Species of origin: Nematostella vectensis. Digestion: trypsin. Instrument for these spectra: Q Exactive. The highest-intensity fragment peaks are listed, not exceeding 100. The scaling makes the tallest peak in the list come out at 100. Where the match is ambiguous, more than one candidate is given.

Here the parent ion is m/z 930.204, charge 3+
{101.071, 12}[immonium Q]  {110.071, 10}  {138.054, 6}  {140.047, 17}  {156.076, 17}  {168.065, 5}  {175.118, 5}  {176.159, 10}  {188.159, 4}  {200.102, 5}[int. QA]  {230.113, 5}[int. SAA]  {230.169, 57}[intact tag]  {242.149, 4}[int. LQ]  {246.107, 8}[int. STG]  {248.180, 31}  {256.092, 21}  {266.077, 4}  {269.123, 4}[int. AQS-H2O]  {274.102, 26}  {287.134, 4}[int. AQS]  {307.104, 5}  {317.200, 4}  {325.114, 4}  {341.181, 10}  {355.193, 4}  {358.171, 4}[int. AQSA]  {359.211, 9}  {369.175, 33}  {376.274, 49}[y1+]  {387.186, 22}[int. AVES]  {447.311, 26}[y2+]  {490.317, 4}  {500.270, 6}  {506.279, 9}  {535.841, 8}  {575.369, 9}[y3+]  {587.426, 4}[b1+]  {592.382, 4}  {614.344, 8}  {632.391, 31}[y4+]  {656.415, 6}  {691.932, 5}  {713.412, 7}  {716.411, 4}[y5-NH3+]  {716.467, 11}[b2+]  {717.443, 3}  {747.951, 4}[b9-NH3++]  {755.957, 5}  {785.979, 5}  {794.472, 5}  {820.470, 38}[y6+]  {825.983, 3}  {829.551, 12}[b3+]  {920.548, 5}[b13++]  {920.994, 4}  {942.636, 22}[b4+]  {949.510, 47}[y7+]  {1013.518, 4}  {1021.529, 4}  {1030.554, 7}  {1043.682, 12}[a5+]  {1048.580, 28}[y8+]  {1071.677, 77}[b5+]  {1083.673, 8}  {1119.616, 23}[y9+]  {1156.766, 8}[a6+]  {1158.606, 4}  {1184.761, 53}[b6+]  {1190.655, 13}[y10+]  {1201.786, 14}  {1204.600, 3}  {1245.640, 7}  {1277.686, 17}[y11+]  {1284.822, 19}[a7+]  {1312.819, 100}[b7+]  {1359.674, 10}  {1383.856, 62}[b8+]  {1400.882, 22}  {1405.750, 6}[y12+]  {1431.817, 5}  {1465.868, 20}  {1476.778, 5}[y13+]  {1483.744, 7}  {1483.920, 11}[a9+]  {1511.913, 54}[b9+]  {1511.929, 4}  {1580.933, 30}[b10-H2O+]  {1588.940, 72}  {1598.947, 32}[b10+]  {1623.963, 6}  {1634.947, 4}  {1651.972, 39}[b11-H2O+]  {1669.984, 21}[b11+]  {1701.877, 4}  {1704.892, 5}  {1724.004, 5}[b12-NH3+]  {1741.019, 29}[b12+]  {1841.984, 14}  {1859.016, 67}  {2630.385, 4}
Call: (+229.16)-K(+229.16)ELLELQAQSAAVESTGQAK(+229.16)
Assignment confidence: 99%
Chemical formula: C113[13C]12H213N28[15N]3O39
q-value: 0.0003
Residues the ladder does not order: S15-T16